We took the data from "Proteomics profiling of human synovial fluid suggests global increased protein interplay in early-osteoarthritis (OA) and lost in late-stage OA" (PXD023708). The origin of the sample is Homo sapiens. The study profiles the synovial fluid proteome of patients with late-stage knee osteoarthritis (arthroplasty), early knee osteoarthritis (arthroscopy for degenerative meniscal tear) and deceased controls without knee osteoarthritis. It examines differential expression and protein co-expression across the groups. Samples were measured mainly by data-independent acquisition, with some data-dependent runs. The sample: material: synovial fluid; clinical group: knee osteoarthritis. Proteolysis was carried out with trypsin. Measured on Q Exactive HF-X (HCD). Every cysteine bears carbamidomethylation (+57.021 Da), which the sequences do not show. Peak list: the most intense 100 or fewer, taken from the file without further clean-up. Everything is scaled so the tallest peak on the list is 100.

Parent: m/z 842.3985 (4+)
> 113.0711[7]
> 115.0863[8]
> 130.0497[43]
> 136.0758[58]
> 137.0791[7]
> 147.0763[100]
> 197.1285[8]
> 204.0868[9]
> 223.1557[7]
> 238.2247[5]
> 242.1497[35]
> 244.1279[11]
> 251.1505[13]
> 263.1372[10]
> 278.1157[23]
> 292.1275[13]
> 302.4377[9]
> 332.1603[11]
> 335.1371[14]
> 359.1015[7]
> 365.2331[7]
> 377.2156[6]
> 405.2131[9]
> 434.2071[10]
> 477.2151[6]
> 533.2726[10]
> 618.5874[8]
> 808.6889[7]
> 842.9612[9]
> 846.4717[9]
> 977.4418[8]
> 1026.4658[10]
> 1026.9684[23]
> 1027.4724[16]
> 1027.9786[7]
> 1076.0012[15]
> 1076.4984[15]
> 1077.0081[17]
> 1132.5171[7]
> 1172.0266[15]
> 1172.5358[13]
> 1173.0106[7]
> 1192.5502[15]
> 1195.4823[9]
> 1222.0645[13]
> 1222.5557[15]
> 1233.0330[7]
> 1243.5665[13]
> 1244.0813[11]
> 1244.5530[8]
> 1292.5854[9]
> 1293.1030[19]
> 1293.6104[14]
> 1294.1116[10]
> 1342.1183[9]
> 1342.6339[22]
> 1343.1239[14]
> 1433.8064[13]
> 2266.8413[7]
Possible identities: {"AAVYQPQPHPQPPPYGHCVTDSGVVYSVGMQ": "90%"}
Calculated mass: 3365.5598 Da | Precursor mass error: +1.5 ppm | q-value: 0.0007 | Species: Homo sapiens | Observed mass: 3365.565 Da | Order not shown by the fragments: A1-V3, P6-P12, P13-V24, Y26-S27
Fragment assignments: 115.0863 is a2 | 130.0497 is y1-NH3 | 136.0758 is immonium Y | 137.0791 is immonium Y+i | 147.0763 is y1 | 242.1497 is b3 | 244.1279 is int SGV | 263.1372 is int VY | 278.1157 is y2 | 292.1275 is int YQ | 335.1371 is y3 | 377.2156 is a4 | 405.2131 is b4 | 434.2071 is y4 | 533.2726 is b5 | 1026.9684 is y19^2 | 1027.4724 is y19^2+i | 1027.9786 is y19^2+2i | 1292.5854 is b24^2 | 1342.1183 is b25^2